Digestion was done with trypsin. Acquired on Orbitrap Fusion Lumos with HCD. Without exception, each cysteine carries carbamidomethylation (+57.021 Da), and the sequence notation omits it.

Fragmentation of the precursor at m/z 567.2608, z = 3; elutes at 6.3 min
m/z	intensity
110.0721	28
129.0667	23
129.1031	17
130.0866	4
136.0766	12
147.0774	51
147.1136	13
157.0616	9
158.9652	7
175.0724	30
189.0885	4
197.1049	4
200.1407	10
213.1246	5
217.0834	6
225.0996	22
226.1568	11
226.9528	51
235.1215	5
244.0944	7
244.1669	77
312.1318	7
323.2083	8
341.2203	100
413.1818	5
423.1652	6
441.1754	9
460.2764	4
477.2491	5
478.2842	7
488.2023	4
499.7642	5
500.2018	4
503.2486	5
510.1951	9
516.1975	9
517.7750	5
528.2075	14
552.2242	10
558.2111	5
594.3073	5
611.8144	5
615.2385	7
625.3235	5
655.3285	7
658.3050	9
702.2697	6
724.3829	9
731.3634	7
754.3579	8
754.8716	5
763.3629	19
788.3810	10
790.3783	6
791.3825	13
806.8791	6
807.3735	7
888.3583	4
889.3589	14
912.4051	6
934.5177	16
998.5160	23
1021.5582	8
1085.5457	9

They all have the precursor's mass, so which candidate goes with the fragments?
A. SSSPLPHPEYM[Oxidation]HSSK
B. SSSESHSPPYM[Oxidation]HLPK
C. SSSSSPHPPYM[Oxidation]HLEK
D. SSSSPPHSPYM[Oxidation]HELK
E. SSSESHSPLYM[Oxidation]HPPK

SSSESHSPLYM[Oxidation]HPPK, choice E. The number of matched b and y ions is 4 for A, 12 for B, 4 for C, 4 for D and 17 for E.

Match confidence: firm
Ion assignments:
ion	m/z
immonium H	110.0721
y1-H2O	129.1031
y1-NH3	130.0866
immonium Y	136.0766
a2	147.0774
y1	147.1136
b2-H2O	157.0616
b2	175.0724
int. SE-CO	189.0885
int. SH-CO	197.1049
int. SE	217.0834
int. SH	225.0996
y2-H2O	226.1568
int. HP	235.1215
b3-H2O	244.0944
y2	244.1669
int. SHS	312.1318
y3-H2O	323.2083
y3	341.2203
int. SESH	441.1754
y4	478.2842
y8(2+)	499.7642
y10(2+)	611.8144
b6	615.2385
y5	625.3235
y11(2+)	655.3285
int. PLYM[Oxidation]H	658.3050
b7	702.2697
y6-CH4SO	724.3829
y13-CH4SO(2+)	731.3634
y13-H2O(2+)	754.3579
y13(2+)	763.3629
y6	788.3810
y14(2+)	806.8791
y14(2+) M+1	807.3735
b9	912.4051
y8-CH4SO	934.5177
y8	998.5160
y9-CH4SO	1021.5582
y9	1085.5457